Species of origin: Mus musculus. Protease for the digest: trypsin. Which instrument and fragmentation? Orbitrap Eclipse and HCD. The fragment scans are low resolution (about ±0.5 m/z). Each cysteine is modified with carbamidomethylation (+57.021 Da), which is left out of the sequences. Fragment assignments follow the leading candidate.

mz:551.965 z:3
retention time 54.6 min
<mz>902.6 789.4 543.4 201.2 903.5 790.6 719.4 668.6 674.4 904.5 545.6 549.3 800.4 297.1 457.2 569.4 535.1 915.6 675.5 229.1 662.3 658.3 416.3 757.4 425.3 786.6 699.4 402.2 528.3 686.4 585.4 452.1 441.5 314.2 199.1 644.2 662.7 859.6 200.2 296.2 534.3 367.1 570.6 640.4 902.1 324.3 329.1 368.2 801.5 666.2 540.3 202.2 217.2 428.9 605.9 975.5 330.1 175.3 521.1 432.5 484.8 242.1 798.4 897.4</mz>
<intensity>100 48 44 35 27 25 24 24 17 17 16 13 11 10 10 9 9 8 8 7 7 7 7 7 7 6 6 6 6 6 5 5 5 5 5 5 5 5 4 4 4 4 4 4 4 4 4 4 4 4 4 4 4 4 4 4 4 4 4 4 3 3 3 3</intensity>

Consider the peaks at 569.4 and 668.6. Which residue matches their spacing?
The spacing of 99.2 matches valine (V), whose residue mass is 99.1.

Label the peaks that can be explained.
329.1 [y3]; 457.2 [y4]; 585.4 [y5]; 686.4 [y6]; 800.4 [y7]; 543.4 [y9++]; 569.4 [b5]; 668.6 [b6]; 570.6 [b5 iso1]; 801.5 [y7 iso1]

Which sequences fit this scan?
RGILEVWNTQQGPR
P(correct): 99%